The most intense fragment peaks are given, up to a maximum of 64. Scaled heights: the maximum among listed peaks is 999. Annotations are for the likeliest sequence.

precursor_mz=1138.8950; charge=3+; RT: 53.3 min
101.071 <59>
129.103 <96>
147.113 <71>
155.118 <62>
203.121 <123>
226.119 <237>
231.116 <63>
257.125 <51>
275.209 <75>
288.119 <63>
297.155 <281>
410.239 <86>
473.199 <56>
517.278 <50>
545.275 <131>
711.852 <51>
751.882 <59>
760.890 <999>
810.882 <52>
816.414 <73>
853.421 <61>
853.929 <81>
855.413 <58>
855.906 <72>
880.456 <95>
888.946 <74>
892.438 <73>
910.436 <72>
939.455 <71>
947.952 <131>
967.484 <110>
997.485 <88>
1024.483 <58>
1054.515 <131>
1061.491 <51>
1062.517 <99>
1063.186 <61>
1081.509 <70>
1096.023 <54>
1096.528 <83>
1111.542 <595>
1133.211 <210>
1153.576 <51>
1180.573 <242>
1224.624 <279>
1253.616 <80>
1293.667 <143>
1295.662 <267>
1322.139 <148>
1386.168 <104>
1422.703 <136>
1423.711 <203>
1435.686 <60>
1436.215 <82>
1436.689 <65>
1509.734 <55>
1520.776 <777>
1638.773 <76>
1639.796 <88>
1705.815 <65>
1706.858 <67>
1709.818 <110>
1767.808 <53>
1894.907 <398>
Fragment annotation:
- 147.113: y1 +K
- 275.209: y2 +K
- 880.456: y8
- 967.484: y9 +S
- 1054.515: y10 +S
- 1111.542: y11 +G
- 1224.624: y12 +L
- 1295.662: y13 +A
- 1423.711: y14 +Q
- 1520.776: y15 +P
- 760.890: y15^2
- 853.421: y17^2 +GQ
- 888.946: y18^2 +A
- 1386.168: y27^2
- 1435.686: y28^2 +V
- 231.116: b2 +VM
- 545.275: b5 +SNL
- 910.436: b8 +VEH
- 1024.483: b9 +N
- 1081.509: b10 +G
- 1180.573: b11 +V
- 1293.667: b12 +L
- 1422.703: b13 +E
- 711.852: b13^2
- 1509.734: b14 +S
- 1638.773: b15 +E
- 1709.818: b16 +A
- 855.413: b16^2
- 1894.907: b18 +GQ
- 947.952: b18^2
- 1096.023: b21^2 +PQA
- 129.103: y1-H2O
- 751.882: y15-H2O^2
- 816.414: y16-NH3^2
- 892.438: b8-H2O
- 810.882: b15-H2O^2
- 203.121: a2
- 517.278: a5
- 1133.211: precursor-NH3^3
- 226.119: int QP
- 257.125: int AGQ
- 288.119: int SEA
- 297.155: int PQA
- 410.239: int PQAL
- 101.071: Imm-Q
- 853.929: y17^2 M+1
- 1096.528: b21^2 M+1
Peptide call: VMSNLVEHNGVLESEAGQPQALGSSGTC[+57.0215]SSLKK (confident)
PTMs: carbamidomethylation on C28; Formula: C141H236N42O52S2; Share of listed intensity explained: 86%; Backbone bonds with an ion: 22 of 32; Protein match: Ribosomal RNA processing protein 1 homolog B (RRP1B, Q14684); Protein positions: 601-633; Organism: Homo sapiens; Precursor neutral mass: 3413.663 Da

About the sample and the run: The sample under study is from Homo sapiens. Enzymatic digestion was performed using trypsin. The peptide ions were fragmented by HCD.